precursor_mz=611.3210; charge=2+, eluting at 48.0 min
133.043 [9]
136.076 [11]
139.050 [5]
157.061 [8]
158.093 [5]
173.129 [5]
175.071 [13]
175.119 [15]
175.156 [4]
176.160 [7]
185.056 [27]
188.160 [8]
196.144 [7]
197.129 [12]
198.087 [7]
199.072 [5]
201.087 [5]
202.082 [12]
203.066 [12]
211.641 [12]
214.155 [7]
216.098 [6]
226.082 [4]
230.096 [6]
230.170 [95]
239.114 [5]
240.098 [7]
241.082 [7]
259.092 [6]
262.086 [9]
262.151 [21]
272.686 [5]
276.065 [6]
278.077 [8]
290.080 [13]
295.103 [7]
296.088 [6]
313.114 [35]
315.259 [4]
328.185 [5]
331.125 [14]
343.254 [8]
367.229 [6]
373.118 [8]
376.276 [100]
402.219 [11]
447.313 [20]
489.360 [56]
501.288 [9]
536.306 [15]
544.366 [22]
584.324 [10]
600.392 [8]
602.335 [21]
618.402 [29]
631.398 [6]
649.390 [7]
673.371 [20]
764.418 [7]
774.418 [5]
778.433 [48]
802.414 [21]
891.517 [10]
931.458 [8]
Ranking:
  DSQIC[Carbamidomethyl]ELK[TMT6plex] (confidence 0.99)
Chemical formula: C48[13C]4H89N12[15N]O18S | Error: +0.1 ppm | Share of listed intensity explained: 51% | Bonds covered: 6 of 7 | Order not shown by the fragments: D1-S2
Fragment assignments: 133.043 immonium C(cam), 175.071 a2, 185.056 b2-H2O, 203.066 b2, 230.170 whole tag, 313.114 b3-H2O, 331.125 b3, 376.276 y1, 489.360 y2, 501.288 y6-H2O++, 600.392 y3-H2O, 618.402 y3, 778.433 y4, 891.517 y5

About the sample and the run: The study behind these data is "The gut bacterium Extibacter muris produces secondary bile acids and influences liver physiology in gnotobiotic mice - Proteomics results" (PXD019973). The material is from Mus musculus. Experimental condition: material: liver. Proteins were cut into peptides with trypsin. The data come from Q Exactive HF.